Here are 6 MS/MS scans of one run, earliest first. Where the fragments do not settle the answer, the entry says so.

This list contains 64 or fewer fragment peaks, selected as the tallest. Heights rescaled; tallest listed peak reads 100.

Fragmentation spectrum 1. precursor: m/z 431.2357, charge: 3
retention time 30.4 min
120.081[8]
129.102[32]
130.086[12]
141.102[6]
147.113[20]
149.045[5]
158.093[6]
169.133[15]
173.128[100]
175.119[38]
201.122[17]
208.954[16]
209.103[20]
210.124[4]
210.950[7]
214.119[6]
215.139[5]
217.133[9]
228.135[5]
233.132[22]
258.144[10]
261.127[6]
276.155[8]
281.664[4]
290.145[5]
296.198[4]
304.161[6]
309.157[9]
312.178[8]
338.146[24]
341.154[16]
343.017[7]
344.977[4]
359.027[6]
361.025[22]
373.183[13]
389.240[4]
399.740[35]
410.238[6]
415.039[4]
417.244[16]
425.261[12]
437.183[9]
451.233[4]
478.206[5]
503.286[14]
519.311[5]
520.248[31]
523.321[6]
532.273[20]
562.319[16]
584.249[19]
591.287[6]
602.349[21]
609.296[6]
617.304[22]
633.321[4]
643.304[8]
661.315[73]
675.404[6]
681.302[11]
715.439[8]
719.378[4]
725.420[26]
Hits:
1) (+27.99)-KAEM(+15.99)ILHLHR [very weak]
Explained peaks:
120.081[8] ?
129.102[32] a1
130.086[12] ?
141.102[6] ?
147.113[20] ?
149.045[5] ?
158.093[6] y1-NH3
169.133[15] ?
173.128[100] ?
175.119[38] y1
201.122[17] ?
208.954[16] ?
209.103[20] ?
210.124[4] b2-H2O
210.950[7] ?
214.119[6] ?
215.139[5] ?
217.133[9] ?
228.135[5] b2
233.132[22] ?
258.144[10] ?
261.127[6] ?
276.155[8] ?
281.664[4] y4 2+
290.145[5] ?
296.198[4] ?
304.161[6] ?
309.157[9] b5 2+
312.178[8] y2
338.146[24] ?
341.154[16] ?
343.017[7] ?
344.977[4] ?
359.027[6] ?
361.025[22] ?
373.183[13] ?
389.240[4] ?
399.740[35] ?
410.238[6] ?
415.039[4] ?
417.244[16] ?
425.261[12] y3
437.183[9] ?
451.233[4] ?
478.206[5] ?
503.286[14] ?
519.311[5] ?
520.248[31] ?
523.321[6] ?
532.273[20] ?
562.319[16] y4
584.249[19] ?
591.287[6] ?
602.349[21] ?
609.296[6] ?
617.304[22] b5
633.321[4] ?
643.304[8] ?
661.315[73] ?
675.404[6] y5
681.302[11] ?
715.439[8] ?
719.378[4] ?
725.420[26] ?

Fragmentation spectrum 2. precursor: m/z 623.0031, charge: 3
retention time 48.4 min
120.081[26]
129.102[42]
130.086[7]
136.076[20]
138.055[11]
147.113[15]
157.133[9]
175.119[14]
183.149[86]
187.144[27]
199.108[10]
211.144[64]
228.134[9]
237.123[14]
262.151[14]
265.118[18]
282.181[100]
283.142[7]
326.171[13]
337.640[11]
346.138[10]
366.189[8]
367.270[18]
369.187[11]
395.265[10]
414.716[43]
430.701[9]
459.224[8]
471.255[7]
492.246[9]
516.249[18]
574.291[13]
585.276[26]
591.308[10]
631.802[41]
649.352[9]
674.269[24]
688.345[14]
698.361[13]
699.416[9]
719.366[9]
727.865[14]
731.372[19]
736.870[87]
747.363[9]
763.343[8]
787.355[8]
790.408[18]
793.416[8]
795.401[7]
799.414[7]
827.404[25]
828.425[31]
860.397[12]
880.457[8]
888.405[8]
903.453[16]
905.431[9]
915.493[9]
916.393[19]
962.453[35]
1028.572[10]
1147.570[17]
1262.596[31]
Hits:
1) PLAIPIDGKGDAQVTESR [very strong]
Explained peaks:
120.081[26] ?
129.102[42] ?
130.086[7] ?
136.076[20] ?
138.055[11] ?
147.113[15] ?
157.133[9] ?
175.119[14] y1
183.149[86] a2
187.144[27] ?
199.108[10] ?
211.144[64] b2
228.134[9] int(QV)
237.123[14] ?
262.151[14] y2
265.118[18] ?
282.181[100] b3
283.142[7] ?
326.171[13] int(PID)
337.640[11] ?
346.138[10] ?
366.189[8] ?
367.270[18] a4
369.187[11] ?
395.265[10] b4
414.716[43] ?
430.701[9] ?
459.224[8] ?
471.255[7] ?
492.246[9] y4
516.249[18] ?
574.291[13] y11 2+
585.276[26] ?
591.308[10] y5
631.802[41] y12 2+
649.352[9] ?
674.269[24] ?
688.345[14] y13 2+
698.361[13] ?
699.416[9] ?
719.366[9] y6
727.865[14] y14-H2O 2+
731.372[19] ?
736.870[87] y14 2+
747.363[9] ?
763.343[8] ?
787.355[8] ?
790.408[18] y7
793.416[8] y15 2+
795.401[7] ?
799.414[7] ?
827.404[25] ?
828.425[31] ?
860.397[12] ?
880.457[8] ?
888.405[8] y8-NH3
903.453[16] ?
905.431[9] y8
915.493[9] ?
916.393[19] ?
962.453[35] y9
1028.572[10] ?
1147.570[17] y11
1262.596[31] y12

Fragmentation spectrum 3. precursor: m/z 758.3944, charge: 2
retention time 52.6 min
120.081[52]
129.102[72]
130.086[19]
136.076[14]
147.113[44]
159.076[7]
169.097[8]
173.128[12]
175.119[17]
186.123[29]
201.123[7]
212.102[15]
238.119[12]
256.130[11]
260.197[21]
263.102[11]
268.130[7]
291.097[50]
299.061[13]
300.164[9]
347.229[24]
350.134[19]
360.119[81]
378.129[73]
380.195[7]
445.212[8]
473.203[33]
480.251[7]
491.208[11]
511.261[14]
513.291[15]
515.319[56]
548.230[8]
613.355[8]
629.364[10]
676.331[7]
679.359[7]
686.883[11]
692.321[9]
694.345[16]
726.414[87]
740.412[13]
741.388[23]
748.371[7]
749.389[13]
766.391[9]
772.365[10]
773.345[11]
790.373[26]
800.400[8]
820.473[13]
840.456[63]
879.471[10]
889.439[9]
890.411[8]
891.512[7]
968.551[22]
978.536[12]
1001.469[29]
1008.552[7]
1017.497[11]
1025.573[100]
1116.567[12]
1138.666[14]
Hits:
1) (+27.99)-DFSIGKNPNPASIK [strong]
Explained peaks:
120.081[52] immonium F
129.102[72] y1-H2O
130.086[19] y1-NH3
136.076[14] ?
147.113[44] y1
159.076[7] int(AS)
169.097[8] int(PA)
173.128[12] int(SI-CO)
175.119[17] ?
186.123[29] int(GK)
201.123[7] int(SI)
212.102[15] int(NP)
238.119[12] int(PAS-H2O)
256.130[11] int(PAS)
260.197[21] y2
263.102[11] a2
268.130[7] ?
291.097[50] b2
299.061[13] ?
300.164[9] int(GKN)
347.229[24] y3
350.134[19] a3
360.119[81] b3-H2O
378.129[73] b3
380.195[7] int(PNPA)
445.212[8] ?
473.203[33] b4-H2O
480.251[7] ?
491.208[11] b4
511.261[14] ?
513.291[15] y10 2+
515.319[56] y5
548.230[8] b5
613.355[8] ?
629.364[10] y6
676.331[7] b6
679.359[7] ?
686.883[11] y13 2+
692.321[9] ?
694.345[16] ?
726.414[87] y7
740.412[13] ?
741.388[23] ?
748.371[7] ?
749.389[13] precursor-H2O 2+
766.391[9] ?
772.365[10] b7-H2O
773.345[11] b7-NH3
790.373[26] b7
800.400[8] ?
820.473[13] ?
840.456[63] y8
879.471[10] ?
889.439[9] ?
890.411[8] ?
891.512[7] ?
968.551[22] y9
978.536[12] ?
1001.469[29] b9
1008.552[7] y10-NH3
1017.497[11] ?
1025.573[100] y10
1116.567[12] ?
1138.666[14] y11

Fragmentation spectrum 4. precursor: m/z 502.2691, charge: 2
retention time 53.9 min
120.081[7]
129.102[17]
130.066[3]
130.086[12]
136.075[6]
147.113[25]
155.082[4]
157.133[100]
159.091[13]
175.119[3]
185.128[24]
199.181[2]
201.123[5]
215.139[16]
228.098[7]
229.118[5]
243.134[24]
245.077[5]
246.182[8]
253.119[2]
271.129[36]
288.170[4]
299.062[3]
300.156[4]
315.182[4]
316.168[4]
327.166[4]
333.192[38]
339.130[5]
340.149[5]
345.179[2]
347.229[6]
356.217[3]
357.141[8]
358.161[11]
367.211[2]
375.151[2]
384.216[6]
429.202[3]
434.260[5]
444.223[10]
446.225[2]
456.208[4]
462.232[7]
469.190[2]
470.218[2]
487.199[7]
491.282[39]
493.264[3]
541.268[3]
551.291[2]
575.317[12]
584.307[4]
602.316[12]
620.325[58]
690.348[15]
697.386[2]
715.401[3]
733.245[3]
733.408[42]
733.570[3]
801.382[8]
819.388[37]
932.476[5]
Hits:
1) (+27.99)-EILEGSTVK [strong]
Explained peaks:
120.081[7] ?
129.102[17] y1-H2O
130.066[3] ?
130.086[12] y1-NH3
136.075[6] ?
147.113[25] y1
155.082[4] ?
157.133[100] ?
159.091[13] ?
175.119[3] ?
185.128[24] ?
199.181[2] ?
201.123[5] ?
215.139[16] ?
228.098[7] ?
229.118[5] ?
243.134[24] a2
245.077[5] ?
246.182[8] y2
253.119[2] b2-H2O
271.129[36] b2
288.170[4] ?
299.062[3] ?
300.156[4] int(LEG)
315.182[4] ?
316.168[4] ?
327.166[4] ?
333.192[38] ?
339.130[5] ?
340.149[5] ?
345.179[2] int(GSTV)
347.229[6] y3
356.217[3] a3
357.141[8] ?
358.161[11] ?
367.211[2] y7 2+
375.151[2] int(EGST)
384.216[6] b3
429.202[3] ?
434.260[5] y4
444.223[10] ?
446.225[2] ?
456.208[4] ?
462.232[7] ?
469.190[2] ?
470.218[2] ?
487.199[7] ?
491.282[39] y5
493.264[3] precursor-H2O 2+
541.268[3] ?
551.291[2] ?
575.317[12] ?
584.307[4] ?
602.316[12] y6-H2O
620.325[58] y6
690.348[15] ?
697.386[2] ?
715.401[3] y7-H2O
733.245[3] ?
733.408[42] y7
733.570[3] ?
801.382[8] ?
819.388[37] ?
932.476[5] ?

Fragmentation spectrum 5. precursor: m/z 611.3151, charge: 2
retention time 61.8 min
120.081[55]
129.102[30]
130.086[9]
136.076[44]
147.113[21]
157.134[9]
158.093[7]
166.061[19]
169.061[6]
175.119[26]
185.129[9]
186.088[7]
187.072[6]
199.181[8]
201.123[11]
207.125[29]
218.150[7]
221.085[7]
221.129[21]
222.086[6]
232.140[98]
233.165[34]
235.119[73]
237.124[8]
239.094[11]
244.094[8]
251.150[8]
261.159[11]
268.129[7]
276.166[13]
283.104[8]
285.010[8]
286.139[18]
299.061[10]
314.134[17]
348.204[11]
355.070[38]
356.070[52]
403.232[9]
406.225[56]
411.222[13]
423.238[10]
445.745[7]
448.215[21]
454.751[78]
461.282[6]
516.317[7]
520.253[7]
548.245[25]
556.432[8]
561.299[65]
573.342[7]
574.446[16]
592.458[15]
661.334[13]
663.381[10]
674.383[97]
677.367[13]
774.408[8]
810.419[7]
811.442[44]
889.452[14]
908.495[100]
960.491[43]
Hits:
1) (+27.99)-DGLPHLITDGR [moderate]
Explained peaks:
120.081[55] ?
129.102[30] ?
130.086[9] ?
136.076[44] ?
147.113[21] ?
157.134[9] ?
158.093[7] y1-NH3
166.061[19] ?
169.061[6] ?
175.119[26] y1
185.129[9] ?
186.088[7] ?
187.072[6] ?
199.181[8] ?
201.123[11] ?
207.125[29] int(PH-CO)
218.150[7] ?
221.085[7] ?
221.129[21] ?
222.086[6] ?
232.140[98] y2
233.165[34] ?
235.119[73] int(PH)
237.124[8] ?
239.094[11] ?
244.094[8] ?
251.150[8] int(HL)
261.159[11] ?
268.129[7] ?
276.166[13] ?
283.104[8] ?
285.010[8] ?
286.139[18] a3
299.061[10] ?
314.134[17] b3
348.204[11] int(LPH)
355.070[38] ?
356.070[52] ?
403.232[9] ?
406.225[56] y7 2+
411.222[13] ?
423.238[10] ?
445.745[7] y8-H2O 2+
448.215[21] y4
454.751[78] y8 2+
461.282[6] ?
516.317[7] ?
520.253[7] a5
548.245[25] b5
556.432[8] ?
561.299[65] y5
573.342[7] ?
574.446[16] ?
592.458[15] ?
661.334[13] b6
663.381[10] ?
674.383[97] y6
677.367[13] ?
774.408[8] b7
810.419[7] ?
811.442[44] y7
889.452[14] ?
908.495[100] y8
960.491[43] ?

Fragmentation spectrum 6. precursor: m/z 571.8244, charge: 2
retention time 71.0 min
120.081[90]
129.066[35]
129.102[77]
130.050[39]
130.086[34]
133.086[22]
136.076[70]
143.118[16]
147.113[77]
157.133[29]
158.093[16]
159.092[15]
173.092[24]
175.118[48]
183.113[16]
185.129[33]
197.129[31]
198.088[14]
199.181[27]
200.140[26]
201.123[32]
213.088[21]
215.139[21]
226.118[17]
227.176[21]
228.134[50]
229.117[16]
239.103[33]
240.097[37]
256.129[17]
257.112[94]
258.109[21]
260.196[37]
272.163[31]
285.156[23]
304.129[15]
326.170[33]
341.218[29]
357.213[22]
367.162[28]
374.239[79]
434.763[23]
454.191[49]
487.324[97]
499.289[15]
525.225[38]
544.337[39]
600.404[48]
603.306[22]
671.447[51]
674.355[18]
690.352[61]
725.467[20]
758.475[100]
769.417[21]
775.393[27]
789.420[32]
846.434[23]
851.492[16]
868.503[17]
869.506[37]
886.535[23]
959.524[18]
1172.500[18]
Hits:
1) (+27.99)-VEQSAIINLK [strong]
Explained peaks:
120.081[90] ?
129.066[35] ?
129.102[77] y1-H2O
130.050[39] ?
130.086[34] y1-NH3
133.086[22] ?
136.076[70] ?
143.118[16] ?
147.113[77] y1
157.133[29] int(AI-CO)
158.093[16] ?
159.092[15] ?
173.092[24] ?
175.118[48] ?
183.113[16] ?
185.129[33] int(AI)
197.129[31] ?
198.088[14] ?
199.181[27] int(II-CO)
200.140[26] int(IN-CO)
201.123[32] ?
213.088[21] ?
215.139[21] ?
226.118[17] ?
227.176[21] int(II)
228.134[50] int(IN)
229.117[16] a2
239.103[33] b2-H2O
240.097[37] int(EQ-H2O)
256.129[17] ?
257.112[94] b2
258.109[21] int(EQ)
260.196[37] y2
272.163[31] int(SAI)
285.156[23] ?
304.129[15] ?
326.170[33] ?
341.218[29] int(IIN)
357.213[22] y3-NH3
367.162[28] b3-H2O
374.239[79] y3
434.763[23] y8-H2O 2+
454.191[49] b4-H2O
487.324[97] y4
499.289[15] y9-H2O 2+
525.225[38] b5-H2O
544.337[39] ?
600.404[48] y5
603.306[22] ?
671.447[51] y6
674.355[18] ?
690.352[61] ?
725.467[20] ?
758.475[100] y7
769.417[21] ?
775.393[27] ?
789.420[32] ?
846.434[23] ?
851.492[16] ?
868.503[17] ?
869.506[37] y8-NH3
886.535[23] y8
959.524[18] ?
1172.500[18] ?

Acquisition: Experimental condition: organism: Undaria pinnatifida; medium: Provasoli enriched seawater; extract: acid-extracted histones, in-gel trypsin digest; method: Orbitrap Astral, data-dependent acquisition. Protease for the digest: trypsin. MS/MS fragmentation: HCD.